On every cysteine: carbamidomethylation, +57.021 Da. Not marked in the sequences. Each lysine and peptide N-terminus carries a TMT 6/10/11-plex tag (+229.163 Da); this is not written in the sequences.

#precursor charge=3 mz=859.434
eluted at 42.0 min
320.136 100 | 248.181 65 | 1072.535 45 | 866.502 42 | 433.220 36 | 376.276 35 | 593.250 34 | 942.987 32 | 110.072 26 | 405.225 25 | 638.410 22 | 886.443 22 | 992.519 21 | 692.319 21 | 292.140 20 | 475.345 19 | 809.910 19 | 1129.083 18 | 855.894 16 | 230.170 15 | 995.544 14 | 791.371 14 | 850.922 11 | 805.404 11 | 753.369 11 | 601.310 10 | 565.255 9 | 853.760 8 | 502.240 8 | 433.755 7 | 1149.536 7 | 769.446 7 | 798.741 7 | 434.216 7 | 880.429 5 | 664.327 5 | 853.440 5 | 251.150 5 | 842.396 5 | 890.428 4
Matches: {"Q(-nh3)AHLCVLASNCDEPMYVK": 0.20, "QAHLCVLASN(-nh3)CDEPMYVK": 0.20}
The doubt is over which residue is modified.
Fragment annotation for the leading candidate: 866.50: y5, 376.28: y1, 110.07: imm(H), 638.41: y3, 475.35: y2, 855.89: b13^2+, 230.17: whole tag, 995.54: y6, 791.37: b12^2+, 853.76: parent-17^3+, 433.76: y5^2+, 769.45: y4

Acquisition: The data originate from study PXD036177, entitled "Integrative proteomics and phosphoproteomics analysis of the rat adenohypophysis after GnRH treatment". The biological source of the sample is Rattus norvegicus. Sample details: material: adenohypophysis; multiplexed conditions: negative control and GnRH (gonadorelin) treated. Protein cleavage by trypsin. Note that the data were acquired on Q Exactive HF with HCD fragmentation.